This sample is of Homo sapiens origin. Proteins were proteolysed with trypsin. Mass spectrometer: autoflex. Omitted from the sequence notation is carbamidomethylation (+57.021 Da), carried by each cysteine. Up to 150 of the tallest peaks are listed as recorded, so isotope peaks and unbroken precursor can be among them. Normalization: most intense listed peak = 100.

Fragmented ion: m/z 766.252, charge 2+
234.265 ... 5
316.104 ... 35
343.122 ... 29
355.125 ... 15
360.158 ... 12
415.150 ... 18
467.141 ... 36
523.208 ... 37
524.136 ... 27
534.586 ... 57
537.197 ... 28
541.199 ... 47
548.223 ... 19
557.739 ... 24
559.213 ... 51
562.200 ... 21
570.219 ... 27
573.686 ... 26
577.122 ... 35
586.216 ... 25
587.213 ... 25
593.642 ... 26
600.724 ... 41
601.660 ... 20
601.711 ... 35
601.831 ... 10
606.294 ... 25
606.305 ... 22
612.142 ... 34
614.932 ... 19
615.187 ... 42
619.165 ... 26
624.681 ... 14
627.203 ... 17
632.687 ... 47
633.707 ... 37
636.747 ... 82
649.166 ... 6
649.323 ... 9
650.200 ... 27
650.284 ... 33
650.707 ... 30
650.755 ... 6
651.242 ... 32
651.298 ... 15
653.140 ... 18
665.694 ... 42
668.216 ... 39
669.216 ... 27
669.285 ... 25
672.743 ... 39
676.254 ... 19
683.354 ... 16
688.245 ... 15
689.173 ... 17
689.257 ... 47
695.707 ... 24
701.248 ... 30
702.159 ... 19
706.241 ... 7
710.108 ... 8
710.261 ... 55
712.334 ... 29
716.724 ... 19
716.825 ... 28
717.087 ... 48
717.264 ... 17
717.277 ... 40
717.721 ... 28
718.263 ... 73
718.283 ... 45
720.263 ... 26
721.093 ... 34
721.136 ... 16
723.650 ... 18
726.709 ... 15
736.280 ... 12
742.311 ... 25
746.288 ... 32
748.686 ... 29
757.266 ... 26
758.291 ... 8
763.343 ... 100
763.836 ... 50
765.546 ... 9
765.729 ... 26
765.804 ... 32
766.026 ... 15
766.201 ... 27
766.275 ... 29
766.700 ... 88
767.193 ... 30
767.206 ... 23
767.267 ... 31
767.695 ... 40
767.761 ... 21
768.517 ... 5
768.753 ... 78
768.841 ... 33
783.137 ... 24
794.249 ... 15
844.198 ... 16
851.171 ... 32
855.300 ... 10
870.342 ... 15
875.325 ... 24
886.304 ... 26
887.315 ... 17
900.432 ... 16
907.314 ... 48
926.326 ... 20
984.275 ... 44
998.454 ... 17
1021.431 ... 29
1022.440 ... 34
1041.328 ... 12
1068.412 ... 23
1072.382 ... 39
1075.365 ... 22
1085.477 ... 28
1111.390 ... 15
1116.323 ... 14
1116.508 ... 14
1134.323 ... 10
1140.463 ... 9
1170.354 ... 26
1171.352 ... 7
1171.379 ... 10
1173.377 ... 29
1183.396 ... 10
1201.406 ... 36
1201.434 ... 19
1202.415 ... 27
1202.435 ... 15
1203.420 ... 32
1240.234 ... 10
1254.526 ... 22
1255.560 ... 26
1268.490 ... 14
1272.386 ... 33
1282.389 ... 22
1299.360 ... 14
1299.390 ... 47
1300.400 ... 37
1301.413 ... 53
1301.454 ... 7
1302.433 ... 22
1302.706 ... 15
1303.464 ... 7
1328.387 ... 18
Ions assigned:
* 548.223 = y5+
* 559.213 = b8+
* 688.245 = b9+
* 984.275 = b11+
* 1041.328 = b12+
* 1170.354 = b13+
* 1299.390 = b14+
* 746.288 = y7-H3PO4+
* 875.325 = y8-H3PO4+
* 541.199 = b8-H2O+
* 886.304 = b11-H3PO4+
* 1072.382 = b13-H3PO4+
* 1201.434 = b14-H3PO4+
* 717.264 = parent-H3PO4++
* 757.266 = parent-H2O++
* 887.315 = b11-H3PO4+ isotope
* 1171.352 = b13+ isotope
* 1202.435 = b14-H3PO4+ isotope
* 1300.400 = b14+ isotope
* 1301.413 = b14+ 2nd isotope
Likeliest peptide: GGGSGGGEES[Phospho]EGEEVD
P(correct): 0.80
Next best: -
Precursor neutral mass: 1530.489 Da